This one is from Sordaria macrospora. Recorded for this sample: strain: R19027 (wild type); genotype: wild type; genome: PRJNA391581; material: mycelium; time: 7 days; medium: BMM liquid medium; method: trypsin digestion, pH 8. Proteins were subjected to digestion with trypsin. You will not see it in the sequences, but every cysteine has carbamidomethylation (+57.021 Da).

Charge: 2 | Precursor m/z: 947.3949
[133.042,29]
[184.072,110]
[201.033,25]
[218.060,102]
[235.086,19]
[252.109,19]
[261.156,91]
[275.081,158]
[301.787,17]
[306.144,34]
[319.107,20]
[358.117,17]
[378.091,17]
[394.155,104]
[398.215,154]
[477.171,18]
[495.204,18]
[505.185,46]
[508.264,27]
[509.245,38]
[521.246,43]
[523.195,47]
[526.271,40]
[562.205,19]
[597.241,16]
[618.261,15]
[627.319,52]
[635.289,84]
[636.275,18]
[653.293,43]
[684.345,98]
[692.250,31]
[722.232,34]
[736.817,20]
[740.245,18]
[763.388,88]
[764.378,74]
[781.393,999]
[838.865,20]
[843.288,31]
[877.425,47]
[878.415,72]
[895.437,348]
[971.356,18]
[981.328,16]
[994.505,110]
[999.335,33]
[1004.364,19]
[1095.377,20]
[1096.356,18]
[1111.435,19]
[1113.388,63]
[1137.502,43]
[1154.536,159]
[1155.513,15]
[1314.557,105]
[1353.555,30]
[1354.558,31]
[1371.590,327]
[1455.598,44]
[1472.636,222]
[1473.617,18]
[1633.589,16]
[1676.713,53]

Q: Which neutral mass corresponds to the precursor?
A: Result 1892.775 Da; calc: (m/z − 1.00728) × 2.

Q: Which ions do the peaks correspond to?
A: 261.16 y2+ +NK | 398.22 y3+ +H | 526.27 y4+ +Q | 627.32 y5+ +T | 684.35 y6+ +G | 781.39 y7+ +P | 895.44 y8+ +N | 994.51 y9+ +V | 1154.54 y10+ +C | 1314.56 y11+ +C | 1371.59 y12+ +G | 1472.64 y13+ +T | 736.82 y13++ | 1676.71 y15+ +GF | 838.87 y15++ | 218.06 b2+ +GC | 275.08 b3+ +G | 523.20 b5+ +FT | 740.25 b7+ +GC | 999.34 b9+ +CV | 1113.39 b10+ +N | 508.26 y4-H2O+ | 509.25 y4-NH3+ | 763.39 y7-H2O+ | 877.43 y8-H2O+ | 878.42 y8-NH3+ | 1137.50 y10-NH3+ | 1354.56 y12-NH3+ | 1455.60 y13-NH3+ | 505.19 b5-H2O+ | 562.21 b6-H2O+ | 722.23 b7-H2O+ | 981.33 b9-H2O+ | 1095.38 b10-H2O+ | 1096.36 b10-NH3+ | 495.20 a5+ | 971.36 a9+ | 252.11 int HN | 306.14 int GFT | 319.11 int TGC | 378.09 int GCC | 521.25 int PGTQH | 635.29 int PGTQHN | 133.04 imm. C(cam)

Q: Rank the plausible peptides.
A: {"GCGFTGCCVNPGTQHNK": 0.99}

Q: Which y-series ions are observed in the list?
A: y2, y3, y4, y5, y6, y7, y8, y9, y10, y11, y12, y13 and y15.

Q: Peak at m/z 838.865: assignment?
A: It is y15++ at m/z 838.865: the last 15 residues (GFTGCCVNPGTQHNK), charge 2+.

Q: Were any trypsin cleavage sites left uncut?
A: Missed cleavages: none.